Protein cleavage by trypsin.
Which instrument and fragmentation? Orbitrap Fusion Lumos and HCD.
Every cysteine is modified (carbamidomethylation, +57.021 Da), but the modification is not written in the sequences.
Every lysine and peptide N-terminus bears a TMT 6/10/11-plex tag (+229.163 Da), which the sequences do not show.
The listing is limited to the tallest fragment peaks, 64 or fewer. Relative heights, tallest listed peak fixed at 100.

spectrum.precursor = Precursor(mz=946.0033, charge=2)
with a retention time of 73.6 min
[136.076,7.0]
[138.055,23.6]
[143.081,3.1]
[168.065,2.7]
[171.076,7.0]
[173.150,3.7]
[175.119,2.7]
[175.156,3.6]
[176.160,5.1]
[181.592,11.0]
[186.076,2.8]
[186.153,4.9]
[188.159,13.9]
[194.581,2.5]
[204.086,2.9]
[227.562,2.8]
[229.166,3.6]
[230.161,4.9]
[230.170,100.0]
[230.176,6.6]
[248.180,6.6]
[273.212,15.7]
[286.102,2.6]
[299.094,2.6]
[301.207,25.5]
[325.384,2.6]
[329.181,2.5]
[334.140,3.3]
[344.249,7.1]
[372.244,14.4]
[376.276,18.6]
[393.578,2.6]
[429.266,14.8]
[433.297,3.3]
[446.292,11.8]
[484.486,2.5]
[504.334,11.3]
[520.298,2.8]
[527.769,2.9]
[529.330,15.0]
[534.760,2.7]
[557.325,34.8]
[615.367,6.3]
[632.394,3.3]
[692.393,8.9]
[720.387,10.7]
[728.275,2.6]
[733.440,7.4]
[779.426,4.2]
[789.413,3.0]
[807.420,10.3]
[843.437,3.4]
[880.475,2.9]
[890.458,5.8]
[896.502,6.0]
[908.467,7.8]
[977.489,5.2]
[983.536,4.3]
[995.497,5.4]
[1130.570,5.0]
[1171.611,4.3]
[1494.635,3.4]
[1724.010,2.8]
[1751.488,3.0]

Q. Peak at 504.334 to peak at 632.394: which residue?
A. Gap 128.060: glutamine (Q), residue mass 128.059.

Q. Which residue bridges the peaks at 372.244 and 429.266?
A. With a residue mass of 57.021, glycine (G) matches the gap of 57.022.

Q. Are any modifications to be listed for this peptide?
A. No, nothing to report.

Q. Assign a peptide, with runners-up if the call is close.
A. AAGQYSTSYTQQK (secure)

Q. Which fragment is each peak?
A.
y1: 376.276
y2: 504.334
y3: 632.394
y4: 733.440
y5: 896.502
y6: 983.536
y8: 1171.611
b1: 301.207
b2: 372.244
b3: 429.266
b4: 557.325
b5: 720.387
b6: 807.420
b7: 908.467
b8: 995.497
y3-NH3: 615.367
b6-H2O: 789.413
b7-H2O: 890.458
b8-H2O: 977.489
a1: 273.212
a2: 344.249
a4: 529.330
a5: 692.393
a6: 779.426
a7: 880.475
immonium Y: 136.076
tag ion: 230.170

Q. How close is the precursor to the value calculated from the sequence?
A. The expected m/z is 946.0017, making the error +1.7 ppm.

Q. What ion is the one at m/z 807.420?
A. m/z 807.420 is assigned as b6, that is, the first 6 residues (AAGQYS), charge 1+.

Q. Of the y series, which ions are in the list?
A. y1, y2, y3, y4, y5, y6 and y8.

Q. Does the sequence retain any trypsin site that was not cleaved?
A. No site was missed.